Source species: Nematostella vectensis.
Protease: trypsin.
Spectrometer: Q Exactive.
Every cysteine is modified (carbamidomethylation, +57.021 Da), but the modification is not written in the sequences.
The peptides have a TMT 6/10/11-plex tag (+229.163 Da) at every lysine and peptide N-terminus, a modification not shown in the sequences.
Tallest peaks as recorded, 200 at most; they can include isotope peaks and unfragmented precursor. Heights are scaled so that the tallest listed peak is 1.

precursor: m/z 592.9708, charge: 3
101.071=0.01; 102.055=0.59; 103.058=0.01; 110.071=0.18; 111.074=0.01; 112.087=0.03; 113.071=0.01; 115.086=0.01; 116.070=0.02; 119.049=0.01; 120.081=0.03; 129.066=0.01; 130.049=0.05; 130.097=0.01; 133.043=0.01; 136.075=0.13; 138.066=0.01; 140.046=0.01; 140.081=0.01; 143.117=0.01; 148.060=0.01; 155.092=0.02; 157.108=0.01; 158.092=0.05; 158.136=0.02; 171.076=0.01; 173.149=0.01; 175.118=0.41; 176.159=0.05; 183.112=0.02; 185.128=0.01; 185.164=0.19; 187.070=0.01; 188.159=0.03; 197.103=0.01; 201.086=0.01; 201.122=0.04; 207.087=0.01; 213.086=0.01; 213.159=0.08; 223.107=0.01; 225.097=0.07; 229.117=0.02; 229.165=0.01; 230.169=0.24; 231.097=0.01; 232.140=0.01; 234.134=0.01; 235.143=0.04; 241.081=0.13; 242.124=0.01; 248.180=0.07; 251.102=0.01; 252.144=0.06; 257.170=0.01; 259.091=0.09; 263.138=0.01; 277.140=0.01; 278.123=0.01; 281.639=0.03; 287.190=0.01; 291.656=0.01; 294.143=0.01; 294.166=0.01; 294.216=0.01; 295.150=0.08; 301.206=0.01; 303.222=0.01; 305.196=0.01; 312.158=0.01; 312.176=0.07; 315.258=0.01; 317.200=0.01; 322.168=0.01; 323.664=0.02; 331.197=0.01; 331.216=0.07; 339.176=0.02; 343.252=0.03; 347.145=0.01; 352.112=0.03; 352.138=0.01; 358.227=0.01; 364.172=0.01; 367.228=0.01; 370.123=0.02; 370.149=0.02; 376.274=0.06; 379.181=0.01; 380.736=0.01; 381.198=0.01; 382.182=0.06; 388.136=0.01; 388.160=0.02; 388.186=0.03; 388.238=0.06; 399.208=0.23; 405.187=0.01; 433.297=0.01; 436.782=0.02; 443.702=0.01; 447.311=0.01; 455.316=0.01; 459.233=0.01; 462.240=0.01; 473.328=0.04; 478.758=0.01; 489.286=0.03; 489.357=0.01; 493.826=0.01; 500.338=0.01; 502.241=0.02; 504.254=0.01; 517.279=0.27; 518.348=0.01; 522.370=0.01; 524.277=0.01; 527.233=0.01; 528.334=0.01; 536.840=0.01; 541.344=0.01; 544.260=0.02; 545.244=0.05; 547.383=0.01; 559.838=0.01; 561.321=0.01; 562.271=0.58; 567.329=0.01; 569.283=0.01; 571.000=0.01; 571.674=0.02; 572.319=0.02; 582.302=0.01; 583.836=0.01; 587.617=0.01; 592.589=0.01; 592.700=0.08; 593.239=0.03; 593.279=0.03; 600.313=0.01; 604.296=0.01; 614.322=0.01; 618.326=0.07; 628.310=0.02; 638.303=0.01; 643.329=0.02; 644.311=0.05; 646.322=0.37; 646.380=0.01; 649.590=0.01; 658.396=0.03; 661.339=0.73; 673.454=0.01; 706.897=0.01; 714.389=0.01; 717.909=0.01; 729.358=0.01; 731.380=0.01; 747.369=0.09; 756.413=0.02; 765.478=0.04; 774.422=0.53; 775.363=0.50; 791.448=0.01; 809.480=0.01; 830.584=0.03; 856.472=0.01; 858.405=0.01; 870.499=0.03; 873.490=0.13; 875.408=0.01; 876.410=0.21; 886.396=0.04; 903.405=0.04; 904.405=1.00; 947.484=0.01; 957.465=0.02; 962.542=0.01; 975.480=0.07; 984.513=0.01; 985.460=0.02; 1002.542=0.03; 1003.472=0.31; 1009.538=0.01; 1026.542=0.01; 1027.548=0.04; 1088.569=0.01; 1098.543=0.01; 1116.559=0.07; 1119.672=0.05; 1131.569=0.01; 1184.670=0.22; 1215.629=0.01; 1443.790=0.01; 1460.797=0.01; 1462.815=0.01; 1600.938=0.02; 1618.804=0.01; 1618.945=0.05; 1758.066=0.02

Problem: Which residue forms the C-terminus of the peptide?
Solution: That is arginine (R).

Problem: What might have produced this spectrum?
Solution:
#1 TGEEEEVIVYSHR (confidence 99%)

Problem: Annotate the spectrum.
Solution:
- 904.41: b_6
- 661.34: y_5
- 102.06: immonium E
- 562.27: y_4
- 774.42: y_6
- 775.36: b_5
- 175.12: y_1
- 646.32: b_4
- 1003.47: b_7
- 517.28: b_3
- 230.17: cleaved tag
- 399.21: y_3
- 876.41: a_6
- 185.16: VI-CO internal
- 110.07: immonium H
- 136.08: immonium Y
- 873.49: y_7
- 241.08: EE-H2O internal
- 747.37: a_5
- 259.09: EE internal
- 213.16: VI internal
- 295.15: y_2-NH3
- 975.48: a_7
- 1116.56: b_8
- 331.22: b_1
- 225.10: SH internal
- 312.18: y_2
- 618.33: a_4
- 382.18: y_3-NH3
- 388.24: b_2
- 158.09: y_1-NH3
- 644.31: y_5-NH3
- 545.24: y_4-NH3
- 235.14: VY-CO internal
- 201.12: EV-CO internal
- 886.40: b_6-H2O
- 281.64: y_4++
- 112.09: immonium R-NH3
- 489.29: a_3
- 229.12: EV internal
- 370.15: YSH-H2O internal
- 544.26: y_4-H2O
- 388.16: YSH internal
- 985.46: b_7-H2O
- 643.33: y_5-H2O
- 370.12: EEE-H2O internal
- 756.41: y_6-H2O
- 628.31: b_4-H2O
- 231.10: EE-CO internal
- 157.11: y_1-H2O
- 103.06: immonium E iso1
- 197.10: SH-CO internal
- 984.51: y_8-H2O
- 251.10: YS internal
- 1131.57: y_9
- 294.17: y_2-H2O
- 223.11: YS-CO internal
- 388.14: EEE internal
- 1215.63: b_9
- 263.14: VY internal
- 207.09: SH-H2O internal
- 111.07: immonium H iso1
- 1088.57: a_8
- 1098.54: b_8-H2O
- 187.07: GE internal
- 856.47: y_7-NH3
- 322.17: y_5-H2O++
- 303.22: a_1
- 381.20: y_3-H2O

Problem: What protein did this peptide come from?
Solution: RanBD1 domain-containing protein (NEMVEDRAFT_v1g25048, A7SEF4), residues 46 to 58.

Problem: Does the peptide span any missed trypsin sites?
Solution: No, none.